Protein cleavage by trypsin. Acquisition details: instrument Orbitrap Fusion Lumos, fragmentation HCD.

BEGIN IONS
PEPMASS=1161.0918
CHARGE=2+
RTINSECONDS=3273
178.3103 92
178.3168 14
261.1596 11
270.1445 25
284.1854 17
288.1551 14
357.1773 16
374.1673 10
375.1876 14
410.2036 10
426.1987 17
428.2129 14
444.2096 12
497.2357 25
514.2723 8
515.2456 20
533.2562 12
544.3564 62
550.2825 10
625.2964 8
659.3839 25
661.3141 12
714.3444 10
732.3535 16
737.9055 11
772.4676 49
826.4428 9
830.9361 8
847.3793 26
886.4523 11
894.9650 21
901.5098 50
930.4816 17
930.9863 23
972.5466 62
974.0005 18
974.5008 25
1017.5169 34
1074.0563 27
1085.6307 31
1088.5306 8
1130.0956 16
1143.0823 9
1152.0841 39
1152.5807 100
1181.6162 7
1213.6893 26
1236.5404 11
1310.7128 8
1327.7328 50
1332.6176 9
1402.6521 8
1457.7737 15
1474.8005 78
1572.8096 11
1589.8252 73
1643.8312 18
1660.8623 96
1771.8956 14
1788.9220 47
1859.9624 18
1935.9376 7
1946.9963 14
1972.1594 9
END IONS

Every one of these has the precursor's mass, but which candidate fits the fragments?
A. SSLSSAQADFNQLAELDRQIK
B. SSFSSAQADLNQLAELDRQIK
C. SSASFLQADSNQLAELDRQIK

Option A: SSLSSAQADFNQLAELDRQIK. The number of matched b and y ions is 28 for A, 10 for B and 10 for C.

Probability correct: 0.99
Marked peaks:
544.3564,y4
659.3839,y5
772.4676,y6
901.5098,y7
972.5466,y8
1085.6307,y9
1213.6893,y10
1327.7328,y11
1474.8005,y12
737.9055,y12++
1589.8252,y13
1660.8623,y14
830.9361,y14++
1788.9220,y15
894.9650,y15++
1859.9624,y16
930.4816,y16++
1946.9963,y17
974.0005,y17++
1017.5169,y18++
1074.0563,y19++
288.1551,b3
375.1876,b4
533.2562,b6
661.3141,b7
732.3535,b8
847.3793,b9
1236.5404,b12
1310.7128,y11-NH3
1457.7737,y12-NH3
1572.8096,y13-NH3
1643.8312,y14-NH3
1771.8956,y15-NH3
886.4523,y15-NH3++
270.1445,b3-H2O
357.1773,b4-H2O
444.2096,b5-H2O
515.2456,b6-H2O
714.3444,b8-H2O
1332.6176,b13-NH3
1402.6521,b14-H2O
1152.0841,parent-H2O++
1152.5807,parent-NH3++
374.1673,int(SSAQ)
930.9863,y16++ iso1
974.5008,y17++ iso1